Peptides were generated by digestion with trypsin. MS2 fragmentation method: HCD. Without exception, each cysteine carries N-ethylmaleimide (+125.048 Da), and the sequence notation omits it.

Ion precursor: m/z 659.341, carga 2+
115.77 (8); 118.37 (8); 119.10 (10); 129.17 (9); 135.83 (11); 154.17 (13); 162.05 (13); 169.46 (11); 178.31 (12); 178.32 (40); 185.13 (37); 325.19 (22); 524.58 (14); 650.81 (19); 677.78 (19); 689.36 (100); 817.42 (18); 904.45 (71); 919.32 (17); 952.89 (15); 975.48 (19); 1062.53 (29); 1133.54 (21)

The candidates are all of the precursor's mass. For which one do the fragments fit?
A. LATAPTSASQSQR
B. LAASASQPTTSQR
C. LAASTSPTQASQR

B - LAASASQPTTSQR. Matching the b and y ions to the spectrum gives 2 for A, 7 for B and 4 for C.

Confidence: very high, 99%
Annotated peaks: 185.13: b2 | 325.19: b4-H2O | 689.36: y6 | 817.42: y7 | 904.45: y8 | 975.48: y9 | 1062.53: y10 | 1133.54: y11